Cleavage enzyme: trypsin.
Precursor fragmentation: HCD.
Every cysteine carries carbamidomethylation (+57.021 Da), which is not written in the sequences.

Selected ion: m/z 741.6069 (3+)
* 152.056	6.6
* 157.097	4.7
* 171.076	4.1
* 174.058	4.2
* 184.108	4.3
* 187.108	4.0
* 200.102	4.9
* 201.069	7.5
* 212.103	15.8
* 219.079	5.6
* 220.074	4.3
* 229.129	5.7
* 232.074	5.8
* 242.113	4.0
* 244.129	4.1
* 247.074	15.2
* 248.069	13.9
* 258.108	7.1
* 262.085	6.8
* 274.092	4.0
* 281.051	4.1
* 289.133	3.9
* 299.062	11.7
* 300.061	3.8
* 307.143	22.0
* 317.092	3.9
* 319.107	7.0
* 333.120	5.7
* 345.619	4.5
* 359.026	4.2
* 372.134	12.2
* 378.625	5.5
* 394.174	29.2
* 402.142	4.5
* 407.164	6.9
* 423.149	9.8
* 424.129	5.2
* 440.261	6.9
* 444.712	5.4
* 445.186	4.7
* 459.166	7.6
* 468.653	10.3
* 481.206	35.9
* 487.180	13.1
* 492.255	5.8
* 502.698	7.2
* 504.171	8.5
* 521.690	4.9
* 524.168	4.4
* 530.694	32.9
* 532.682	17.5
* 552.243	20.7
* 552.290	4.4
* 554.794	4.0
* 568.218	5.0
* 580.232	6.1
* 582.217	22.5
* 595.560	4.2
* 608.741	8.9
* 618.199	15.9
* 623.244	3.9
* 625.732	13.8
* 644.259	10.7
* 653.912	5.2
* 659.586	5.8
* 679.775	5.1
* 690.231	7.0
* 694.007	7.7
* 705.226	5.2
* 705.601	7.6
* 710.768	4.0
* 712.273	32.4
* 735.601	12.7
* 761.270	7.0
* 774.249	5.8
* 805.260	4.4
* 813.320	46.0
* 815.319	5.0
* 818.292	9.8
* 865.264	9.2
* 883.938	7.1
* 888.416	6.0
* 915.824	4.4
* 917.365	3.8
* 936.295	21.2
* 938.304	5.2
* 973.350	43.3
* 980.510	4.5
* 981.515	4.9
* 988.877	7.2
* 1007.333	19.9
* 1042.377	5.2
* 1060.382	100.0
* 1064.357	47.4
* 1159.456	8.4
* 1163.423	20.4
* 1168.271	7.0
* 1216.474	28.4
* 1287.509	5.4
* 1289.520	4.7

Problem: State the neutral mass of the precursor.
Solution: Multiplying (m/z − 1.00728) by 3 gives a neutral mass of 2221.799 Da.

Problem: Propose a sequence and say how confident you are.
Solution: MDPNCSCAAGVSCTCASSCK
Probability correct: 99%

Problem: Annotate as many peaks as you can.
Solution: GV internal (157.097); PN-CO internal (184.108); VS internal (187.108); AAG internal (200.102); PN internal (212.103); a2 (219.079); CS-CO internal (220.074); CA internal (232.074); GVS internal (244.129); b2 (247.074); CS internal (248.069); CT internal (262.085); y2-H2O (289.133); y2 (307.143); SCA internal (319.107); TCA internal (333.120); PNC internal (372.134); y3 (394.174); y7++ (407.164); PNCS internal (459.166); y4 (481.206); y8++ (487.180); y9-H2O++ (521.690); y9++ (530.694); y5 (552.243); y10++ (580.232); y11++ (608.741); b5 (618.199); y12++ (644.259); y18+++ (659.586); y13++ (679.775); PNCSCA internal (690.231); b6 (705.226); y6 (712.273); precursor-H2O+++ (735.601); y7 (813.320); b7 (865.264); b8 (936.295); y8 (973.350); y18++ (988.877); b9 (1007.333); y9-H2O (1042.377); y9 (1060.382); b10 (1064.357); y10 (1159.456); b11 (1163.423); y11 (1216.474); y12 (1287.509)